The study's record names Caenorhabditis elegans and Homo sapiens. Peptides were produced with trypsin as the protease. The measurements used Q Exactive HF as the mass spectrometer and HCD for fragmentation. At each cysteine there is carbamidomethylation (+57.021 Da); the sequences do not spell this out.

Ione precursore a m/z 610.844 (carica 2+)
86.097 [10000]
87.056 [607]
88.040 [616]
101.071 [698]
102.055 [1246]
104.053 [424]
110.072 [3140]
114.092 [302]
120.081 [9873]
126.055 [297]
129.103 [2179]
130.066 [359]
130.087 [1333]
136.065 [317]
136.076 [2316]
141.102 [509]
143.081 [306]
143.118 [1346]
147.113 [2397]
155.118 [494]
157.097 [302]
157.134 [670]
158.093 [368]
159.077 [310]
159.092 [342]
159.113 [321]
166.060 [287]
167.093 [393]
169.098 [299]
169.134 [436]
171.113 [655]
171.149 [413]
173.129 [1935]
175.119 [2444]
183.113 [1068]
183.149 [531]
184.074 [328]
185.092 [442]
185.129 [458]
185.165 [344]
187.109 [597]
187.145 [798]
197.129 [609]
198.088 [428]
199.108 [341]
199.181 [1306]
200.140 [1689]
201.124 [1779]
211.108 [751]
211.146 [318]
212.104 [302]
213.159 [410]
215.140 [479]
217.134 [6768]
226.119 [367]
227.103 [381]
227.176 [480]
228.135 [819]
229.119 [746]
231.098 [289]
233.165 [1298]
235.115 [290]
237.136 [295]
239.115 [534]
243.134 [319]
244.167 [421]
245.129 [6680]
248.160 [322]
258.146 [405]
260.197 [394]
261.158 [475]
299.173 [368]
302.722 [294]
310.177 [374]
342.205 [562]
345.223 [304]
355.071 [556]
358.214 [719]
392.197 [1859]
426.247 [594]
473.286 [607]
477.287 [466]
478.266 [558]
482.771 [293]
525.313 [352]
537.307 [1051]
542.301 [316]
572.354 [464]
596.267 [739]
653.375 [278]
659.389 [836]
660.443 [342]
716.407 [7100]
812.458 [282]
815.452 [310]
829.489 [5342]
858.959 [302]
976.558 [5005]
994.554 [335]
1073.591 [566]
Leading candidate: FPFIGSVQAVR, probability 0.99
Modifications: none; Elemental formula: C58H89N15O14; Calculated monoisotopic mass: 1219.6713 Da; Intensity explained: 61%; Bond coverage: 9 of 10; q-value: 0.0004; Protein: Transthyretin-like family protein (ttr-18, Q17473); Neutral mass: 1219.673 Da; Termini: one end was not made by the enzyme; Order taken from the database: A9-V10
Peak assignments:
86.097 Imm-L/I
101.071 Imm-Q
120.081 Imm-F
143.118 internal IG-CO
158.093 y1-NH3
159.113 internal SV-CO
169.098 internal SV-H2O
171.113 internal IG
175.119 y1
187.109 internal SV
200.140 internal VQ-CO
217.134 a2
228.135 internal VQ
233.165 internal FI-CO
245.129 b2
258.146 internal IGS
261.158 internal FI
299.173 internal VQA
345.223 y3
358.214 internal PFI
392.197 b3
473.286 y4
537.307 y10^2
572.354 y5
659.389 y6
716.407 y7
812.458 y8-NH3
829.489 y8
976.558 y9